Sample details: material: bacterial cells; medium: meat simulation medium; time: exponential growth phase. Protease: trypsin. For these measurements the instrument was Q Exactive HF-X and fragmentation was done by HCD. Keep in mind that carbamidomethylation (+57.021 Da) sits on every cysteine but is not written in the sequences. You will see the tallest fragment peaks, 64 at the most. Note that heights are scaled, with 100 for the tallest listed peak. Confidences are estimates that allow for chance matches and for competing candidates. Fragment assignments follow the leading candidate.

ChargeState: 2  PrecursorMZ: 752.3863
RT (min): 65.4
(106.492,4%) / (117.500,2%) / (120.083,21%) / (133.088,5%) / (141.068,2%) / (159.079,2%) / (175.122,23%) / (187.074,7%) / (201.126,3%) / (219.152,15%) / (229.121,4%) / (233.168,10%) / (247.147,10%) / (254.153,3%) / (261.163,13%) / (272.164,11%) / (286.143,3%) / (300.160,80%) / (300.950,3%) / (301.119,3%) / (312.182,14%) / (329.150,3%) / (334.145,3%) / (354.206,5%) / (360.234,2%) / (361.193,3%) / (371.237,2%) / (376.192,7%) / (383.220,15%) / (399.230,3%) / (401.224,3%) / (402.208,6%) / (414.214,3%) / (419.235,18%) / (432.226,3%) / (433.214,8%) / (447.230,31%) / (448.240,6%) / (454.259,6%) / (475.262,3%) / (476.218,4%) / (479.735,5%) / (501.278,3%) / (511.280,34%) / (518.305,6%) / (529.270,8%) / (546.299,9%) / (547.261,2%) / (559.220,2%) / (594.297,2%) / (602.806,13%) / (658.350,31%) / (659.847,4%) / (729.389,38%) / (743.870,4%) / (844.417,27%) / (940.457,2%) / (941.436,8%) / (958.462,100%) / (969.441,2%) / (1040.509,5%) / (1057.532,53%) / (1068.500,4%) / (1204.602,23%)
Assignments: 175.122 -> y1 +R, 312.182 -> y2 +H, 383.220 -> y3 +A, 454.259 -> y4 +A, 511.280 -> y5 +G, 658.350 -> y6 +F, 729.389 -> y7 +A, 844.417 -> y8 +D, 958.462 -> y9 +N, 479.735 -> y9++, 1057.532 -> y10 +V, 529.270 -> y10++, 1204.602 -> y11 +F, 602.806 -> y11++, 187.074 -> b2 +AD, 300.160 -> b3 +I, 447.230 -> b4 +F, 546.299 -> b5 +V, 940.457 -> y9-H2O, 941.436 -> y9-NH3, 1040.509 -> y10-NH3, 594.297 -> y11-NH3++, 159.079 -> a2, 272.164 -> a3, 419.235 -> a4, 518.305 -> a5, 743.870 -> precursor-NH3++, 201.126 -> internal DI-CO, 219.152 -> internal FV-CO, 229.121 -> internal DI, 233.168 -> internal IF-CO, 247.147 -> internal FV, 261.163 -> internal IF, 301.119 -> internal NDA, 329.150 -> internal VND, 334.145 -> internal DAF, 360.234 -> internal IFV, 361.193 -> internal FVN, 376.192 -> internal DIF, 475.262 -> internal DIFV, 476.218 -> internal FVND, 120.083 -> immonium F
Candidates, best first:
#1 ADIFVNDAFGAAHR (prob. 0.99)
PTMs: none
Calculated mass: 1502.7266 Da
Mass error: +20.9 ppm
Explained intensity: 90%
From protein: Phosphoglycerate kinase (pgk, A0A1D2KJJ8)
Taxon: Brochothrix thermosphacta
Termini: one end was not made by the enzyme